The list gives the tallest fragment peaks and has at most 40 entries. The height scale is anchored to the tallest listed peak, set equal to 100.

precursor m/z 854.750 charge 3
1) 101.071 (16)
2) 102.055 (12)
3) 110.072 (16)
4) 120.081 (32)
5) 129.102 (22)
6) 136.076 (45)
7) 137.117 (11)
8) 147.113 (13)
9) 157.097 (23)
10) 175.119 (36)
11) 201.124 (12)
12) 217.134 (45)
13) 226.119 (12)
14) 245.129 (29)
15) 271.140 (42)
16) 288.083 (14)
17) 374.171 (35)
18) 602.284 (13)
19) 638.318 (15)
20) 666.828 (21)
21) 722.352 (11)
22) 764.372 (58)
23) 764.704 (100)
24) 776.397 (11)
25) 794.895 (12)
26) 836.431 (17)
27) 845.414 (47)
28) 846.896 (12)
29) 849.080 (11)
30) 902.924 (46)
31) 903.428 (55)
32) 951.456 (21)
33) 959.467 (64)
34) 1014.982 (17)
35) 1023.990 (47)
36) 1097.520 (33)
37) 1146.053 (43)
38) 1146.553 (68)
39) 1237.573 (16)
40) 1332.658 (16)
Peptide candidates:
1. VGNPFELDTQQGPQVDKEQFER with an M+1 precursor, 90%
PTMs: none
Cleavages seen: 14 of 21
Organism: Homo sapiens
Measured neutral mass: 2561.228 Da (M+1 peak)
Order not shown by the fragments: V1-G2, P13-V15, K17-Q19, F20-E21
Fragment annotation: 101.07 [imm(Q)], 102.06 [imm(E)], 120.08 [imm(F)], 129.10 [a2], 157.10 [b2], 175.12 [y1], 217.13 [internal PF-CO], 226.12 [y3++], 245.13 [internal PF], 271.14 [b3], 374.17 [internal PFE], 602.28 [internal PFELD], 638.32 [y10++], 666.83 [y11++], 722.35 [y12-NH3++], 764.37 [y19+++], 764.70 [y19+++ 13C], 794.90 [y13++], 836.43 [y6], 845.41 [y14++], 902.92 [y15++], 903.43 [y15++ 13C], 951.46 [y7], 959.47 [y16++], 1014.98 [y17-H2O++], 1023.99 [y17++], 1097.52 [y18++], 1146.05 [y19++], 1146.55 [y19++ 13C], 1332.66 [y11]

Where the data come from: The sample comes from Homo sapiens. Sample conditions: material: prostate tissue, FFPE radical prostatectomy; method: Super-SILAC spike-in standard, Q Exactive; extract: whole cell protein extract, FASP digest, SAX fractionation. Digestion of the proteins employed trypsin. Fragmentation was carried out by HCD.